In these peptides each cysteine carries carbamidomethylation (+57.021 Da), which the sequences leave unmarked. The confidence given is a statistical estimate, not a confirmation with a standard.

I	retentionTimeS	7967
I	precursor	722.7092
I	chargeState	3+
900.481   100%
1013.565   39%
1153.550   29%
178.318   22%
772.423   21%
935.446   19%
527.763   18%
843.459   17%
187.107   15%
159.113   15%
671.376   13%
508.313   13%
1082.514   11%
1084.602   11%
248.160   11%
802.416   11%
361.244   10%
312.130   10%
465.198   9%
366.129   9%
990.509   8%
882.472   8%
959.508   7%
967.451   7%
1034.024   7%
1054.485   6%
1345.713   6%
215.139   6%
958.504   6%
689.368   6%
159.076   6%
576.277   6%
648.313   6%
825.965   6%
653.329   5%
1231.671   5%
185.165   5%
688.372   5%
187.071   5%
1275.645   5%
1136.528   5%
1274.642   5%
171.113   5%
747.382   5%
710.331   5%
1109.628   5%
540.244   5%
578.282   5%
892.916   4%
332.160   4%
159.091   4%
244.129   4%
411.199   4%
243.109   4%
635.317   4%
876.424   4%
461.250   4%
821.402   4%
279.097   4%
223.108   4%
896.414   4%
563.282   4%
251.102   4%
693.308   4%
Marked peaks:
y2: 248.160
y3: 361.244
y4: 508.313
y5: 671.376
y6: 772.423
y7: 843.459
y8: 900.481
y9: 1013.565
y10: 1084.602
y11: 1231.671
y12: 1345.713
y17^2: 990.509
y18^2: 1034.024
b2: 187.107
b4: 465.198
b5: 578.282
b6: 693.308
b7: 821.402
b8: 935.446
b9: 1082.514
b10: 1153.550
y8-H2O: 882.472
b3-H2O: 332.160
b10-NH3: 1136.528
b12-H2O^2: 653.329
a2: 159.113
int. IG: 171.113
int. LT: 215.139
int. SY-CO: 223.108
int. DK: 244.129
int. SY: 251.102
int. YD: 279.097
int. SYD: 366.129
int. KNFA: 461.250
Top candidate: VSYDIDKNFAIGATYFLTK
Confidence: 50%
Other contenders: VSYDIDKNFALGATYFLTK, probability 50%
These differ only by I and L, which have the same mass.
Observed mass: 2165.106 Da

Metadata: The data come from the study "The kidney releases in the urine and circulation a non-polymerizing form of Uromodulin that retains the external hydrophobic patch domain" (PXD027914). Sample details: organism: Homo sapiens; method: Orbitrap Fusion Lumos, trypsin digest, EThcD. Proteolysis was carried out with trypsin. These are HCD spectra.